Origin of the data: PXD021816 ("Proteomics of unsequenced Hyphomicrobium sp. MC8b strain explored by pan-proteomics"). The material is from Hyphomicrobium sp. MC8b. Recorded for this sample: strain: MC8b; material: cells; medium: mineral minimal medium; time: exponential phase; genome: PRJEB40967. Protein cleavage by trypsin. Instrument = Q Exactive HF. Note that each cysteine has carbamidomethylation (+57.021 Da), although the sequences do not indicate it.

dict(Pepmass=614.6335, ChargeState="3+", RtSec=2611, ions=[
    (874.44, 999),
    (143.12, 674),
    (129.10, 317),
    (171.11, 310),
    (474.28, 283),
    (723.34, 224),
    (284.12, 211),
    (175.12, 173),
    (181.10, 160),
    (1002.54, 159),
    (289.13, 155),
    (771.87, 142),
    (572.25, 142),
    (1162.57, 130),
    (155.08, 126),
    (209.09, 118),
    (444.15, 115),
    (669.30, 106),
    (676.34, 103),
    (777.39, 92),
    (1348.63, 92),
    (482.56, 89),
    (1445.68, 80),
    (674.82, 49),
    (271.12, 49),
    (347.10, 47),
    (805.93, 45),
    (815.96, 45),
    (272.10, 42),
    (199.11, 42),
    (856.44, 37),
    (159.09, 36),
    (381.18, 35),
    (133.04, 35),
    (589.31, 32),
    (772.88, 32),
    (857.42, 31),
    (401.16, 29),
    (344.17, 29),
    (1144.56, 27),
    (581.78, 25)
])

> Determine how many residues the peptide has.
16 amino acid residues.

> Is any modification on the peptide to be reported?
No, none.

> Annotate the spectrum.
175.12 = y1, 589.31 = y4, 676.34 = y5, 777.39 = y6, 874.44 = y7, 1002.54 = y8, 1162.57 = y9, 581.78 = y9 2+, 1348.63 = y11, 674.82 = y11 2+, 1445.68 = y12, 723.34 = y12 2+, 771.87 = y13 2+, 171.11 = b2, 344.17 = y2-NH3, 856.44 = y7-H2O, 857.42 = y7-NH3, 1144.56 = y9-H2O, 143.12 = a2, 155.08 = internal PG, 181.10 = internal PT-H2O, 199.11 = internal PT, 284.12 = internal PGE, 289.13 = internal CK, 347.10 = internal GEC, 381.18 = internal EPPG, 444.15 = internal PGEC, 572.25 = internal PGECK, 669.30 = internal PPGECK, 133.04 = immonium C(cam), 159.09 = immonium W

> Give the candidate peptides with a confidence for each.
AVEPPGECKPTSEVWR 0.99

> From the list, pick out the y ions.
y1, y4, y5, y6, y7, y8, y9, y11, y12 and y13.